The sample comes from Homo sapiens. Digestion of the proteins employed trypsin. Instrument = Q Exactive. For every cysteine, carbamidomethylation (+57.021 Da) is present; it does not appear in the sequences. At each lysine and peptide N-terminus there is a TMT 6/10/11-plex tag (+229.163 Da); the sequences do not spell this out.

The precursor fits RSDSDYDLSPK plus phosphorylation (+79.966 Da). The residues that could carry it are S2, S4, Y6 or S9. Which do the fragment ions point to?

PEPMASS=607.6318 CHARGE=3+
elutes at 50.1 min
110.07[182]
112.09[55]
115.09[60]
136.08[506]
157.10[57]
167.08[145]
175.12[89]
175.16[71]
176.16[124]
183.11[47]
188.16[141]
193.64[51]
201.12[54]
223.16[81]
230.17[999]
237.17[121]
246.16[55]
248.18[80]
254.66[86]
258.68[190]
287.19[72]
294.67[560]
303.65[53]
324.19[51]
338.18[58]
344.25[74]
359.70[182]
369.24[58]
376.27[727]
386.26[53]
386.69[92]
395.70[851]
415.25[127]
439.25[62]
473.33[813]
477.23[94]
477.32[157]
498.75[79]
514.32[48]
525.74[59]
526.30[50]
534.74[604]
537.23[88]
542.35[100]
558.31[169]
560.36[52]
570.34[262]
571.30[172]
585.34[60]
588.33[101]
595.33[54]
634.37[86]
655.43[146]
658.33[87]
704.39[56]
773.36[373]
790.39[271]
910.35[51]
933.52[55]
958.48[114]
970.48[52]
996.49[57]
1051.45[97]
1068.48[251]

The site of modification is S9; the peptide is RSDSDYDLS[Phospho]PK. b6 2+ at 477.23, b7 2+ at 534.74 and b7 at 1068.48 will fit S9 but will not fit Y6. Placement on S9 fits b5 2+ at 395.70, b7 2+ at 534.74 and b5 at 790.39; placement on S4 does not. Judged by b3 2+ at 294.67, b5 2+ at 395.70 and b7 2+ at 534.74, the fit is to S9 and not to S2.

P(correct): 99%
Matched peaks:
112.09  immonium R-NH3
136.08  immonium Y
193.64  b1 2+
230.17  intact tag
237.17  y2 2+
294.67  b3 2+
338.18  b4 2+
376.27  y1
386.69  b5-H2O 2+
395.70  b5 2+
473.33  y2
477.23  b6 2+
525.74  b7-H2O 2+
534.74  b7 2+
542.35  y3-H3PO4
571.30  b3-NH3
588.33  b3
655.43  y4-H3PO4
658.33  b4-NH3
773.36  b5-NH3
790.39  b5
933.52  y6-H3PO4
1051.45  b7-NH3
1068.48  b7